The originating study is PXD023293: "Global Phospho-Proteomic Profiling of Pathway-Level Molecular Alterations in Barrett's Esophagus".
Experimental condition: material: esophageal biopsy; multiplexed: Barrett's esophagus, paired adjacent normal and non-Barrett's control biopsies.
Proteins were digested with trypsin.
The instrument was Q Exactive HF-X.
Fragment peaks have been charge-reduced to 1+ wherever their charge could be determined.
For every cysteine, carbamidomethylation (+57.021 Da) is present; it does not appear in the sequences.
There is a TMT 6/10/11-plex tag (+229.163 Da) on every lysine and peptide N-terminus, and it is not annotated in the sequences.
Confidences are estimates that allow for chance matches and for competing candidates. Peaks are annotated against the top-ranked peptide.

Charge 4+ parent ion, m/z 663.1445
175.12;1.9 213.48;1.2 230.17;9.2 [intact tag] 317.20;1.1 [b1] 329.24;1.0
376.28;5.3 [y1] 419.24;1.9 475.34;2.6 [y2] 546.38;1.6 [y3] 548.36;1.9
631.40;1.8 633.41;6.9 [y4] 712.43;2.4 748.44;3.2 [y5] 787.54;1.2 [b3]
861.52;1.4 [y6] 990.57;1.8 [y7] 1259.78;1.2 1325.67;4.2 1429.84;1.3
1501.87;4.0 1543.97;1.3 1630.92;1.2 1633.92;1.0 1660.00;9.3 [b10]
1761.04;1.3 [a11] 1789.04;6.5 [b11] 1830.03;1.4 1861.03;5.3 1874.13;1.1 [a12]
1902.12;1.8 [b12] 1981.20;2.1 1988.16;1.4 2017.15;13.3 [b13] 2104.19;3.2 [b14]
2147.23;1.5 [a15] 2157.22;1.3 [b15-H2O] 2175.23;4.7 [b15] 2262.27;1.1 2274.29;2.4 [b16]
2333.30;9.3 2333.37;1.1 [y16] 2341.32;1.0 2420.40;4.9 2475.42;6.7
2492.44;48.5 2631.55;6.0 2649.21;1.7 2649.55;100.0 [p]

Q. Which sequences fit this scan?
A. SLKAGNASKDEIDSAVK (prob. 99%)

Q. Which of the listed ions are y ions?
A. y1, y2, y3, y4, y5, y6, y7 and y16.

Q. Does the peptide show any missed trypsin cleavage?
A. n = 2; after K3 and K9.

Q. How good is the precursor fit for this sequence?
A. Theory gives m/z 663.1453; the error is then -1.2 ppm.